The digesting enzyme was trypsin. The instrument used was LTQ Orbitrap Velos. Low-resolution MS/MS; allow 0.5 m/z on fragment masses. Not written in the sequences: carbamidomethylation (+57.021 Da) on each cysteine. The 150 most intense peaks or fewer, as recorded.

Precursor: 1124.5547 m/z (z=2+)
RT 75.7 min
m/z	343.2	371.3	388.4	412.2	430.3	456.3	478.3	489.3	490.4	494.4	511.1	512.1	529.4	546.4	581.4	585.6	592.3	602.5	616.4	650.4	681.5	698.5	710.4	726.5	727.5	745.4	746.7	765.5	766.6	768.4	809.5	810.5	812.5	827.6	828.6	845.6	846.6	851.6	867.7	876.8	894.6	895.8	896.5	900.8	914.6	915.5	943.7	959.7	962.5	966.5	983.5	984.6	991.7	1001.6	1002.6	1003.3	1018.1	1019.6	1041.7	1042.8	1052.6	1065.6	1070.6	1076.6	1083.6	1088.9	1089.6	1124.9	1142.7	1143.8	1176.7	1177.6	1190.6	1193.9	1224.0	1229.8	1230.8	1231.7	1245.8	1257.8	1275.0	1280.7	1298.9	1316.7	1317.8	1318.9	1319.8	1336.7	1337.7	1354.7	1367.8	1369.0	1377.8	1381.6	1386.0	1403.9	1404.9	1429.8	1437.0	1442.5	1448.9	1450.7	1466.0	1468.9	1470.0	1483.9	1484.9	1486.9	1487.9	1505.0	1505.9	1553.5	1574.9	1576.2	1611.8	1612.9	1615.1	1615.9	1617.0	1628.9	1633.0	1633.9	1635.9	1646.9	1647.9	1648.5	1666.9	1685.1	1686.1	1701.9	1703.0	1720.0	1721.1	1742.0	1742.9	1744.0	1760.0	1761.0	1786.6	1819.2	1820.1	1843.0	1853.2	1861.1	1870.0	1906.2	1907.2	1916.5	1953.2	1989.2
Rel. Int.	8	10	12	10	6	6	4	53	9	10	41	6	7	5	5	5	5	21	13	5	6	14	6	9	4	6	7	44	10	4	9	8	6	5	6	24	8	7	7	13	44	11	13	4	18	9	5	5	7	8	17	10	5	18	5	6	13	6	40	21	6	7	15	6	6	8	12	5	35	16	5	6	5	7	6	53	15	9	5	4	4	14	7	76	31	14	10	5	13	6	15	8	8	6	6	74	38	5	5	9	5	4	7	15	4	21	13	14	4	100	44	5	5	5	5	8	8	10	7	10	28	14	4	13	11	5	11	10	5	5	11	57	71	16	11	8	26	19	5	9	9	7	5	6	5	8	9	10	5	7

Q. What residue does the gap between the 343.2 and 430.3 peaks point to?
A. The observed gap, 87.1, agrees with the residue mass of serine (S), 87.0.

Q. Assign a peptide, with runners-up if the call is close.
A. NVESVSQTSSSTFEYITQLK
Confidence in the match: high
Not ruled out: nothing close

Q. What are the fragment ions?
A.
m/z 343.2: b(3)
m/z 388.4: y(3)
m/z 412.2: b(4)-18
m/z 430.3: b(4)
m/z 489.3: y(4)
m/z 490.4: y(4)+i
m/z 529.4: b(5)
m/z 585.6: y(5)-17
m/z 602.5: y(5)
m/z 616.4: b(6)
m/z 726.5: b(7)-18
m/z 765.5: y(6)
m/z 766.6: y(6)+i
m/z 827.6: b(8)-18
m/z 828.6: b(8)-17
m/z 845.6: b(8)
m/z 846.6: b(8)+i
m/z 894.6: y(7)
m/z 895.8: y(7)+i
m/z 914.6: b(9)-18
m/z 1001.6: b(10)-18
m/z 1018.1: y(18)^2
m/z 1019.6: b(10)
m/z 1041.7: y(8)
m/z 1042.8: y(8)+i
m/z 1089.6: b(11)-17
m/z 1142.7: y(9)
m/z 1143.8: y(9)+i
m/z 1190.6: b(12)-17
m/z 1229.8: y(10)
m/z 1230.8: y(10)+i
m/z 1316.7: y(11)
m/z 1317.8: y(11)+i
m/z 1336.7: b(13)-18
m/z 1337.7: b(13)-17
m/z 1354.7: b(13)
m/z 1403.9: y(12)
m/z 1404.9: y(12)+i
m/z 1483.9: b(14)
m/z 1484.9: b(14)+i
m/z 1486.9: y(13)-18
m/z 1505.0: y(13)
m/z 1505.9: y(13)+i
m/z 1628.9: b(15)-18
m/z 1633.0: y(14)
m/z 1633.9: y(14)+i
m/z 1646.9: b(15)
m/z 1647.9: b(15)+i
m/z 1703.0: y(15)-17
m/z 1720.0: y(15)
m/z 1721.1: y(15)+i
m/z 1742.0: b(16)-18
m/z 1760.0: b(16)
m/z 1761.0: b(16)+i
m/z 1819.2: y(16)
m/z 1820.1: y(16)+i
m/z 1843.0: b(17)-18
m/z 1861.1: b(17)